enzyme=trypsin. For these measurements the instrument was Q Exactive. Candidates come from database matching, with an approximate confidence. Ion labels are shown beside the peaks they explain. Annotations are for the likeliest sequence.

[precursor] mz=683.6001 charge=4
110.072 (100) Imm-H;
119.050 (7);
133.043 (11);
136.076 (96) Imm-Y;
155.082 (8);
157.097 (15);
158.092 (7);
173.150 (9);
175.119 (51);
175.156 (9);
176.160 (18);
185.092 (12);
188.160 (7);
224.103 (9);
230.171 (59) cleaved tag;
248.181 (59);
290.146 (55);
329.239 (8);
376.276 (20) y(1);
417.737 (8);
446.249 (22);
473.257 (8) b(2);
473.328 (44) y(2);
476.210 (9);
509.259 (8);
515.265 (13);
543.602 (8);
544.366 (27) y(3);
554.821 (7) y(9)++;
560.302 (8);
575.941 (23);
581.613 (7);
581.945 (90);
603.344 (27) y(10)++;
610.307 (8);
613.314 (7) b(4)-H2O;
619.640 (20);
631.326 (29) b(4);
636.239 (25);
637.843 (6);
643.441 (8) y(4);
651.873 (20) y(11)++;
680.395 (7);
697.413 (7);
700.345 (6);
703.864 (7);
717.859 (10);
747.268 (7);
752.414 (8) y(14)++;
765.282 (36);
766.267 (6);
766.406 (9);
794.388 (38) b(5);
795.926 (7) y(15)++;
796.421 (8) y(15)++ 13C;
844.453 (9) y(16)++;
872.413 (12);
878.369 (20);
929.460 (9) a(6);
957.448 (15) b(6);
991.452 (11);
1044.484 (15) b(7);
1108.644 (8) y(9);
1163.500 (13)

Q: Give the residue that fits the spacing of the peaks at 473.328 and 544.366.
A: Observed 71.038, residue mass 71.037, matched to alanine (A).

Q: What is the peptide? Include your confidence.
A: [+229.1629]-NEGTYYSPSGSGPPPSGSHVAPK[+229.1629], 99%